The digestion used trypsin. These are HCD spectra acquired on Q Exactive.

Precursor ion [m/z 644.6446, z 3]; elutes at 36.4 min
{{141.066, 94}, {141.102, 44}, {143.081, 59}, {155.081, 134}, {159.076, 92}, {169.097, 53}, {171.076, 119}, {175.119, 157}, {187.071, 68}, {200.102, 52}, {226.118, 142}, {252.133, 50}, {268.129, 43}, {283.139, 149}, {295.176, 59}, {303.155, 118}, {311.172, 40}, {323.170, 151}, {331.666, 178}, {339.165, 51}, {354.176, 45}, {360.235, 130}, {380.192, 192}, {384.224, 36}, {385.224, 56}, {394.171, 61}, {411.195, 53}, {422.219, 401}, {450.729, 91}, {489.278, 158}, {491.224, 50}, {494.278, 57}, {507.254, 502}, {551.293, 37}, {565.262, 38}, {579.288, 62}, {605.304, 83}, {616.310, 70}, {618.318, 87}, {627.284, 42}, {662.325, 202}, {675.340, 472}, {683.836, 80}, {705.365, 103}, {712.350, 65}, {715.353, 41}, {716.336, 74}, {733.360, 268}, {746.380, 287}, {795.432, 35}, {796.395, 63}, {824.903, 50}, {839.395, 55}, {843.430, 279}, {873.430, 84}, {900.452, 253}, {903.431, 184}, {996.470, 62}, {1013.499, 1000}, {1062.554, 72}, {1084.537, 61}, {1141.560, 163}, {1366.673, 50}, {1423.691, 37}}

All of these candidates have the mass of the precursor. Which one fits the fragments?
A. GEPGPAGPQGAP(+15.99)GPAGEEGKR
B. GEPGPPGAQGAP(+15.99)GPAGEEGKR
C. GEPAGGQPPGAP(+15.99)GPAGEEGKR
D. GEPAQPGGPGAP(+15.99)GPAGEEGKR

Select A (GEPGPAGPQGAP(+15.99)GPAGEEGKR). b and y ions matched in the spectrum: 22 for A, 18 for B, 17 for C and 17 for D.

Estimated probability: 90%
Peak labels: internal PA-CO (141.102), internal P(+15.99)G-CO (143.081), internal PG (155.081), a2 (159.076), internal PA (169.097), internal P(+15.99)G (171.076), y1 (175.119), b2 (187.071), internal PQ (226.118), internal PGP (252.133), internal P(+15.99)GP (268.129), internal GPQ (283.139), internal PGPA (323.170), internal AP(+15.99)GP (339.165), internal AGPQ (354.176), y3 (360.235), internal PGPAG (380.192), y8^2+ (422.219), y9^2+ (450.729), y4 (489.278), b6-H2O (491.224), y10^2+ (507.254), y5 (618.318), y6 (675.340), y14^2+ (683.836), y15^2+ (712.350), y7 (746.380), y17^2+ (796.395), y18^2+ (824.903), y8 (843.430), y19^2+ (873.430), y9 (900.452), y10-NH3 (996.470), y10 (1013.499), y11 (1084.537), y12 (1141.560), y14 (1366.673), y15 (1423.691)